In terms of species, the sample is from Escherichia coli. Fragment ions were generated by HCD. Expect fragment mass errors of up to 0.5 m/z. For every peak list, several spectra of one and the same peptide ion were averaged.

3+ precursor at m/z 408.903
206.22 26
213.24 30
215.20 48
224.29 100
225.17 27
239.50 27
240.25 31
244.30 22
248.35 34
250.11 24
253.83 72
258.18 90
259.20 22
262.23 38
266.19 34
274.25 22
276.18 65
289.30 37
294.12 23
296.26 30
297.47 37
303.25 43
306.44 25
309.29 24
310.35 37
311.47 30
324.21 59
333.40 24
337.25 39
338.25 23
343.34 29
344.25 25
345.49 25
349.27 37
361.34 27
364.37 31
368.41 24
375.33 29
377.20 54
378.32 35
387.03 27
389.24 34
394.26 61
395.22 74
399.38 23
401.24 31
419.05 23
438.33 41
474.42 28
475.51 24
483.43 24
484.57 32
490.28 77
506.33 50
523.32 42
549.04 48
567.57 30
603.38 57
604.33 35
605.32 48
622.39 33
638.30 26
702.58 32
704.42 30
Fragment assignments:
276.18 → y2 +EK
389.24 → y3 +I
490.28 → y4 +T
603.38 → y5 +I
549.04 → y10++
394.26 → b4
523.32 → b5 +E
262.23 → b5++
622.39 → b6 +V
368.41 → b7++ +I
419.05 → b8++ +T
Candidates, best first:
1) KAGHEVITIEK	99%
Modifications: none | Matched intensity: 21% | Bonds covered: 7 of 10 | From protein: Protein/nucleic acid deglycase 2 (yhbO, P45470) | Residues: 27-37 | Protein's organism: Escherichia coli